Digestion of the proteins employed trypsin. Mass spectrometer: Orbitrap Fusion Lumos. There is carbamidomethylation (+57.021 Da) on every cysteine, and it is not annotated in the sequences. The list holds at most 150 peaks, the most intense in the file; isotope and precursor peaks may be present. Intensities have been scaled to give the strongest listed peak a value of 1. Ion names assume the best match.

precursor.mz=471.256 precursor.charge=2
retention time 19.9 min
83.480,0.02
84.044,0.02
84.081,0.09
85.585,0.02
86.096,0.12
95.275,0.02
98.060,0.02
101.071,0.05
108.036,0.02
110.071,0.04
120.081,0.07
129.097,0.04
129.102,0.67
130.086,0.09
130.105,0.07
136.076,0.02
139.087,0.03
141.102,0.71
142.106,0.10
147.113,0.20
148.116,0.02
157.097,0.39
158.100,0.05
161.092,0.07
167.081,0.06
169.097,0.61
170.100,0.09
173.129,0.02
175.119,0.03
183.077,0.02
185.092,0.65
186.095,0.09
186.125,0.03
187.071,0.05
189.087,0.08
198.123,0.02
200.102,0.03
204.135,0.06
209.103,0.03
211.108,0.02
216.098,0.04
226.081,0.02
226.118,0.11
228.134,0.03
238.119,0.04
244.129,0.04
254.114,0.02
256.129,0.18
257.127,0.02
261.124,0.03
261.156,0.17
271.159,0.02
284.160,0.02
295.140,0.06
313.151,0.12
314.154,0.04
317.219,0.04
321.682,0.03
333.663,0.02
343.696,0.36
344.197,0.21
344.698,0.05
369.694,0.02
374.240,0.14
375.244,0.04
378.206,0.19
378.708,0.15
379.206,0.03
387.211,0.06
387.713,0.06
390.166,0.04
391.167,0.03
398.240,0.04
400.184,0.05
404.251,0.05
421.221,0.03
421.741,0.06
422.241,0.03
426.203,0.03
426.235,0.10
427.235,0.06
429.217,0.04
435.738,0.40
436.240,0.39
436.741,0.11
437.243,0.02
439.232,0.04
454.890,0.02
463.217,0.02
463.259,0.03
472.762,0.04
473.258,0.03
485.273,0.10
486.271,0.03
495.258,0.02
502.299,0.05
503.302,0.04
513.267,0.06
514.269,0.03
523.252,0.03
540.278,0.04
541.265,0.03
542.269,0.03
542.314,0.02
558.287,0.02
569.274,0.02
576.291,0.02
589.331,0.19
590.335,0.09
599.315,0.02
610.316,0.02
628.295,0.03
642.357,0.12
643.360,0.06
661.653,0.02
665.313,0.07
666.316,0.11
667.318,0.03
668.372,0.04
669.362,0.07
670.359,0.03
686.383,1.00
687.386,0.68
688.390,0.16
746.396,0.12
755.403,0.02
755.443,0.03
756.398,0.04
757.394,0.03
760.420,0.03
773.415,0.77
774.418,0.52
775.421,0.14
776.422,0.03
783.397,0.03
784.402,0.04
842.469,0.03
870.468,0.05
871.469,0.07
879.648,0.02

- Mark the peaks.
  84.044: imm(Q-NH3)
84.081: imm(K-NH3)
86.096: imm(L/I)
101.071: imm(Q)
129.102: y1-H2O
130.086: y1-NH3
130.105: y1-H2O M+1
141.102: a2
142.106: a2 M+1
147.113: y1
148.116: y1 M+1
157.097: internal PS-CO
158.100: internal PS-CO M+1
167.081: internal PS-H2O
169.097: b2
170.100: b2 M+1
185.092: internal PS
186.095: internal PS M+1
216.098: internal SQ
228.134: a3
238.119: b3-H2O
244.129: y2-NH3
256.129: b3
261.156: y2
295.140: internal PSQ-H2O
313.151: internal PSQ
314.154: internal PSQ M+1
343.696: y6++
344.197: y6++ M+1
344.698: y6++ M+2
374.240: y3
375.244: y3 M+1
378.206: y7-H2O++
378.708: y7-H2O++ M+1
379.206: y7-H2O++ M+2
387.211: y7++
387.713: y7++ M+1
400.184: internal SPSQ
426.235: internal PSQL
435.738: y8++
436.240: y8++ M+1
436.741: y8++ M+2
437.243: y8++ M+3
485.273: y4-NH3
502.299: y4
503.302: y4 M+1
540.278: internal PSQLN
589.331: y5
590.335: y5 M+1
610.316: internal PSPSQL
668.372: y6-H2O
669.362: y6-NH3
686.383: y6
687.386: y6 M+1
688.390: y6 M+2
755.403: y7-H2O
773.415: y7
774.418: y7 M+1
775.421: y7 M+2
776.422: y7 M+3
870.468: y8

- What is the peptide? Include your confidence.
  APSPSQLNK, probability 99%

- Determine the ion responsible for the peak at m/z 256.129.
  m/z 256.129 represents b3, namely the first 3 residues (APS), charge 1+.

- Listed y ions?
  y1, y2, y3, y4, y5, y6, y7 and y8.

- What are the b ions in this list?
  b2 and b3.

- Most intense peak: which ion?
  The annotation at m/z 686.383 is y6, which stands for the last 6 residues (PSQLNK), charge 1+.